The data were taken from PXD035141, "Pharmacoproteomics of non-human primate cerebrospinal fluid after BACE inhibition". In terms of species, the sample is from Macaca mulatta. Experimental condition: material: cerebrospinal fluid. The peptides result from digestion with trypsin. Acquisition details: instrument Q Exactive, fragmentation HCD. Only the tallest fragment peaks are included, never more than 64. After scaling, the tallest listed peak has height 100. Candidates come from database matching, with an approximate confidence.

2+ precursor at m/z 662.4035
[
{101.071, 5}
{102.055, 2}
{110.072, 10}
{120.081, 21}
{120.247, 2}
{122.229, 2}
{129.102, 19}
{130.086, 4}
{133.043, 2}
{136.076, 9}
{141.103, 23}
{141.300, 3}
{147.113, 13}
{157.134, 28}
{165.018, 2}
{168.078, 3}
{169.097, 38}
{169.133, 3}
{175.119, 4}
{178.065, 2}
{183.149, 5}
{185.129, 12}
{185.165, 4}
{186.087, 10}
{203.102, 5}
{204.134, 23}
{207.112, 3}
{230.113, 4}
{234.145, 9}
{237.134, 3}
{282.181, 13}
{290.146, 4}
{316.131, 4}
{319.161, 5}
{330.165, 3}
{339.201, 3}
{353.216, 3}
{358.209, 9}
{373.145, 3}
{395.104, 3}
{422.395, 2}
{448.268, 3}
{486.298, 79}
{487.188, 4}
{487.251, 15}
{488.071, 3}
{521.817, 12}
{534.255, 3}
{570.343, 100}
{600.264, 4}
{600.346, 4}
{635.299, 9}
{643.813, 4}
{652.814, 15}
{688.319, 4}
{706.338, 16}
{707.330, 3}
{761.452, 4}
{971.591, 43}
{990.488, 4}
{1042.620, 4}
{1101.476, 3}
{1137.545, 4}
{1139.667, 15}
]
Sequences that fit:
1) ALPAPIQK(+57.02)TISK (moderate, 70%)
Measured neutral mass: 1322.792 Da
Peak annotations:
[
{101.071, 5} immonium Q
{102.055, 2} ?
{110.072, 10} ?
{120.081, 21} ?
{120.247, 2} ?
{122.229, 2} ?
{129.102, 19} y1-H2O+
{130.086, 4} y1-NH3+
{133.043, 2} ?
{136.076, 9} ?
{141.103, 23} int. PA-CO
{141.300, 3} ?
{147.113, 13} y1+
{157.134, 28} a2+
{165.018, 2} ?
{168.078, 3} ?
{169.097, 38} int. PA
{169.133, 3} ?
{175.119, 4} ?
{178.065, 2} ?
{183.149, 5} ?
{185.129, 12} b2+
{185.165, 4} ?
{186.087, 10} ?
{203.102, 5} ?
{204.134, 23} ?
{207.112, 3} ?
{230.113, 4} ?
{234.145, 9} y2+
{237.134, 3} ?
{282.181, 13} b3+
{290.146, 4} ?
{316.131, 4} ?
{319.161, 5} ?
{330.165, 3} ?
{339.201, 3} int. PIQ
{353.216, 3} b4+
{358.209, 9} ?
{373.145, 3} ?
{395.104, 3} ?
{422.395, 2} ?
{448.268, 3} ?
{486.298, 79} y8++
{487.188, 4} ?
{487.251, 15} ?
{488.071, 3} ?
{521.817, 12} y9++
{534.255, 3} ?
{570.343, 100} y10++
{600.264, 4} ?
{600.346, 4} ?
{635.299, 9} ?
{643.813, 4} ?
{652.814, 15} ?
{688.319, 4} ?
{706.338, 16} ?
{707.330, 3} ?
{761.452, 4} y6+
{971.591, 43} y8+
{990.488, 4} ?
{1042.620, 4} y9+
{1101.476, 3} ?
{1137.545, 4} ?
{1139.667, 15} y10+
]